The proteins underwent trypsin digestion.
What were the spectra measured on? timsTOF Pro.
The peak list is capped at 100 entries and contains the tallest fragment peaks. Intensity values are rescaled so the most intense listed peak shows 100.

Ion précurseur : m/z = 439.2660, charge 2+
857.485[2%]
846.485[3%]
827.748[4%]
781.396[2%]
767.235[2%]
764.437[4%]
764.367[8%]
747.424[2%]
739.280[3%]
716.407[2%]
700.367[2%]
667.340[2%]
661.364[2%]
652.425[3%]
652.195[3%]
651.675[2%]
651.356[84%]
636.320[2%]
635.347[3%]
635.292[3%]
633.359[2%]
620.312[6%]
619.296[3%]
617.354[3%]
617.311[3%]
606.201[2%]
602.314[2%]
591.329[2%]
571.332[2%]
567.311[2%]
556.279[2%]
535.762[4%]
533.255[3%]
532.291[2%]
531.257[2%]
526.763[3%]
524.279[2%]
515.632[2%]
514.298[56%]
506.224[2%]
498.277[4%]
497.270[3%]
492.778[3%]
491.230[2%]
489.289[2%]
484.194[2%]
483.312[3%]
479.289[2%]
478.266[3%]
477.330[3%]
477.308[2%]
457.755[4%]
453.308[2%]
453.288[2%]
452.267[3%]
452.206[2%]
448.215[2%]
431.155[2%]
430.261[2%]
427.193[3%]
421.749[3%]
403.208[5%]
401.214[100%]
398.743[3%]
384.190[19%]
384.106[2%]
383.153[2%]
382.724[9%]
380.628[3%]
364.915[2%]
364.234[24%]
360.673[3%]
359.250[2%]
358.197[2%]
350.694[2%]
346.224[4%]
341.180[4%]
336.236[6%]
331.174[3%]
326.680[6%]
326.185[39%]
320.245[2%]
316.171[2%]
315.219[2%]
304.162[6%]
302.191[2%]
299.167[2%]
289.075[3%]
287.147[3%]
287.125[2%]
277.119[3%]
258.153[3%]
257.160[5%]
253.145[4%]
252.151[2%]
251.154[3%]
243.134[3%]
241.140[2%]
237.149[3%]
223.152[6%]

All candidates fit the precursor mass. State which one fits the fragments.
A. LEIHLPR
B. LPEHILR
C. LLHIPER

C, i.e. LLHIPER. Counting the matched b and y ions gives 3 for A, 2 for B and 8 for C.

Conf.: firm
Peaks accounted for:
y3	401.214
y5	651.356
y4	514.298
y5²⁺	326.185
b3	364.234
y3-NH3	384.190
y6²⁺	382.724
a3	336.236
y2	304.162
y6	764.437
b3-H2O	346.224
y4-NH3	497.270
prec-H2O²⁺	430.261